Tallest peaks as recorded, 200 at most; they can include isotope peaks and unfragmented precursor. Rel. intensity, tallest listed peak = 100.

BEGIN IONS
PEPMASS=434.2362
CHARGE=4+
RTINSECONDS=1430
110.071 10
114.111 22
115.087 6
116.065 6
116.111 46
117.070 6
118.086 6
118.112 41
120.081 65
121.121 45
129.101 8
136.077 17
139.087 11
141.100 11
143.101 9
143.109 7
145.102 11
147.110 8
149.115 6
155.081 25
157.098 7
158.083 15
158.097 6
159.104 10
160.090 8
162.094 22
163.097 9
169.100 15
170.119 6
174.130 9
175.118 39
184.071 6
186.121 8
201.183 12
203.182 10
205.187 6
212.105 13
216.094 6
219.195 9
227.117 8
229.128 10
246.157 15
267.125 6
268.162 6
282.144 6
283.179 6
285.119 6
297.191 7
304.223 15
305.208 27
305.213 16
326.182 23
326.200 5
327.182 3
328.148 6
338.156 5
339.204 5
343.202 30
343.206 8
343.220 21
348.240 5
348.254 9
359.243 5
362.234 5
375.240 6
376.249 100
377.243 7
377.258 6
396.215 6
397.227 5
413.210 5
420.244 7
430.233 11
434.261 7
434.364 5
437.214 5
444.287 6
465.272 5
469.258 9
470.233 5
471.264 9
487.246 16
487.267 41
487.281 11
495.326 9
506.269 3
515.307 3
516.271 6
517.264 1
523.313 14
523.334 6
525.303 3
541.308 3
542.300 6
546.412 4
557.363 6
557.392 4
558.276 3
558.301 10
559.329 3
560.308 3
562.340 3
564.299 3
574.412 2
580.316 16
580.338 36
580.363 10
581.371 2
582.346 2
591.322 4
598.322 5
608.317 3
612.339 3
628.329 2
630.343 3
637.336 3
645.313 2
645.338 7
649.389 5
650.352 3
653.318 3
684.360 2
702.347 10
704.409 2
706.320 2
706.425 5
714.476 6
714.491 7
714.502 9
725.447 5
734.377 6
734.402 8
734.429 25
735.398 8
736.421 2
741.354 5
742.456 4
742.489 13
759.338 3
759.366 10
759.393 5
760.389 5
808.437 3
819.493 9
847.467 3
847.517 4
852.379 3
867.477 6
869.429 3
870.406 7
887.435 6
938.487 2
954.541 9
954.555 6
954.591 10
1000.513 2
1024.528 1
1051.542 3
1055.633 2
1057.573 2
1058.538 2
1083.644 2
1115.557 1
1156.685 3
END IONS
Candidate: (+304.21)-AFGPGLQGGSAGSPAR (0.99)
Modifications: an iTRAQ 8-plex tag on the N-terminus | Chemical formula: C68[13C]7H120N23[15N]O23 | Theoretical neutral mass: 1732.9163 Da | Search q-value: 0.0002 | Source protein: Calponin-homology (CH) domain-containing protein (FLNA, A0ABI7VSR4) | Position in protein: 1072-1087 | Taxon: Felis catus | Observed mass: 1732.916 Da
Peaks accounted for: 175.118 y1, 246.157 y2, 343.206 y3, 430.233 y4, 487.267 y5, 558.301 y6, 645.338 y7, 702.347 y8, 759.366 y9, 887.435 y10, 1000.513 y11, 376.249 b1, 523.313 b2, 580.338 b3, 734.402 b5, 229.128 y2-NH3, 326.182 y3-NH3, 413.210 y4-NH3, 469.258 y5-H2O, 470.233 y5-NH3, 741.354 y9-H2O, 869.429 y10-H2O, 870.406 y10-NH3, 348.254 a1, 495.326 a2, 268.162 internal PGL, 305.213 whole tag, 114.111 reporter, 116.111 reporter, 118.112 reporter, 121.121 reporter, 327.182 y3-NH3+i

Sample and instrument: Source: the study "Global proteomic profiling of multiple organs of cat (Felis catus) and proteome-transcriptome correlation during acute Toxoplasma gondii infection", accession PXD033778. In terms of species, the sample is from Felis catus. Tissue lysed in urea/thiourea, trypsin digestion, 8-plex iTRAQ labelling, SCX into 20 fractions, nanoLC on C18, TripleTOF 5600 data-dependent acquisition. Conditions of this sample: time: 7 days post-infection. Enzyme used for proteolysis: trypsin. MS used: TripleTOF 5600.